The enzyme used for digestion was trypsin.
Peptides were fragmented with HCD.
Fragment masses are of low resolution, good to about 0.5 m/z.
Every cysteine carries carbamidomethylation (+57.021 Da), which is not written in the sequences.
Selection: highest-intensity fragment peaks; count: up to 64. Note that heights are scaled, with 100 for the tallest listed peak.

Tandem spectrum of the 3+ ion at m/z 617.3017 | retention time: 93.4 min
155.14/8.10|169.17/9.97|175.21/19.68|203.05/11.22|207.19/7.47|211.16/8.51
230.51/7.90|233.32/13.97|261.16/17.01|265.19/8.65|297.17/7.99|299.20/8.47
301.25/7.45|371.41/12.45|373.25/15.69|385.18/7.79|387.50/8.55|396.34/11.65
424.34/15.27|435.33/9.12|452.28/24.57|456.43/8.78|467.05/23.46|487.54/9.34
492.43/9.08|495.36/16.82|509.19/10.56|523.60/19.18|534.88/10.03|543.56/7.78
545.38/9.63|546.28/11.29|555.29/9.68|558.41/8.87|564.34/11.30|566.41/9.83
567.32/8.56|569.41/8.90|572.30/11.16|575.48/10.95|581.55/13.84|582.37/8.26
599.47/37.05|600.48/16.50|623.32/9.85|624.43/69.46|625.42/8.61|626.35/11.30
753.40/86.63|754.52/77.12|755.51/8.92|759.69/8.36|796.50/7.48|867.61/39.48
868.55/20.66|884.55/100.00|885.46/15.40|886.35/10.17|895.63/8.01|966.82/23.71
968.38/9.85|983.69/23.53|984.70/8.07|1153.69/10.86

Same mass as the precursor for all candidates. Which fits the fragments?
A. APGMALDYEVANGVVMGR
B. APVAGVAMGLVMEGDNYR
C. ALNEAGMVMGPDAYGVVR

Option B. In terms of matched b and y ions, the counts are 2 for A, 16 for B and 6 for C.

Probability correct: 99%
Fragment assignments: 884.55 is y7 | 753.40 is y6 | 624.43 is y5 | 867.61 is b10 | 452.28 is y3 | 868.55 is b10 M+1 | 175.21 is y1 | 495.36 is b6 | 885.46 is y7 M+1 | 396.34 is b5 | 1153.69 is y10 | 169.17 is b2 | 566.41 is b7 | 435.33 is y3-NH3 | 492.43 is y8^2+ | 625.42 is y5 M+1 | 567.32 is y4